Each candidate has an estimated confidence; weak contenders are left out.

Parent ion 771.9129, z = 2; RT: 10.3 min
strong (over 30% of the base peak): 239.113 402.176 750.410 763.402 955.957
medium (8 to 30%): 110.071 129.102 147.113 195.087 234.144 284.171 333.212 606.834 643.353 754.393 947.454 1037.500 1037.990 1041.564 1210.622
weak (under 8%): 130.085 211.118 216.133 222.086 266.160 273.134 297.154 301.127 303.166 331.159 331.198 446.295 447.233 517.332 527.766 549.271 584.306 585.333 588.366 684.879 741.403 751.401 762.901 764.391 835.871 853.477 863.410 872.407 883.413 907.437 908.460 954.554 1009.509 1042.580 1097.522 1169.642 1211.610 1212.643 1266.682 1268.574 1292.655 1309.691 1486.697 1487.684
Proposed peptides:
#1 SSGVK[Carbamyl]STHQAAIVSK | 0.80
Neutral mass: 1541.811 Da
Peak identities: Imm-H at 110.07, y1-H2O at 129.10, y1-NH3 at 130.09, y1 at 147.11, y2-H2O at 216.13, y2 at 234.14, a4 at 303.17, b4 at 331.16, y3 at 333.21, y4 at 446.30, y5 at 517.33, b11(2+) at 549.27, y6 at 588.37, y11(2+) at 606.83, y13(2+) at 684.88, parent-H2O(2+) at 762.90, parent-NH3(2+) at 763.40, y8 at 853.48, y10 at 1041.56, b11 at 1097.52, b12 at 1210.62, b13-NH3 at 1292.66, b13 at 1309.69

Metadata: Source species: Homo sapiens. Recorded for this sample: material: colon biopsy tissue; clinical group: severe ulcerative colitis; treatment: none (no infliximab history). Proteins were proteolysed with trypsin. MS instrument: Orbitrap Exploris 480 | fragmentation: HCD.